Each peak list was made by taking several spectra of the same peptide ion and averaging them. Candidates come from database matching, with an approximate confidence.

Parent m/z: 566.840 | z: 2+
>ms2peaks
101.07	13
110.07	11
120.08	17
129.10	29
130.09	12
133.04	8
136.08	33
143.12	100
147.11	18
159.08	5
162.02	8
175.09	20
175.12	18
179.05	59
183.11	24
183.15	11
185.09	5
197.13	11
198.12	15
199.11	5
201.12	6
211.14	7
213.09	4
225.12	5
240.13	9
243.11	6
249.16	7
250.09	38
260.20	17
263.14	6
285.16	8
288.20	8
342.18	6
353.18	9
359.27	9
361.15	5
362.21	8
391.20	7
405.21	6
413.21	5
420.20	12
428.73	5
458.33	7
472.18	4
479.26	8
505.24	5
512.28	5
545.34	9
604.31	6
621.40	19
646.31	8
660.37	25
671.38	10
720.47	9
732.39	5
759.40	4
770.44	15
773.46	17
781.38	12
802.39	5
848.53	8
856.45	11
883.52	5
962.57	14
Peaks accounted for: y1 at 147.11; y2 at 260.20; y3 at 359.27; y4 at 458.33; y5 at 621.40; y6 at 720.47; y7 at 848.53; y8 at 962.57; b2 at 285.16; b3 at 413.21; b4 at 512.28; y1-H2O at 129.10; y1-NH3 at 130.09; b7-NH3 at 856.45; a1 at 143.12; internal NQV at 342.18; internal VYV at 362.21; internal QVY at 391.20; internal NQVY at 505.24; immonium Q at 101.07; immonium Y at 136.08
Assignment: [+57.0215]-INQVYVVLK
Conf.: high
PTMs: carbamidomethylation on the N-terminus; Elemental formula: C53H89N13O14; Calculated mass: 1131.6652 Da; Intensity explained: 41%; Cleavages seen: 8 of 8; Source protein: Ribosome hibernation promoting factor (hpf, P0AFX0); Location: 34-42; Protein's organism: Escherichia coli

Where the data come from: The sample material stems from Escherichia coli. Peptide fragmentation: HCD.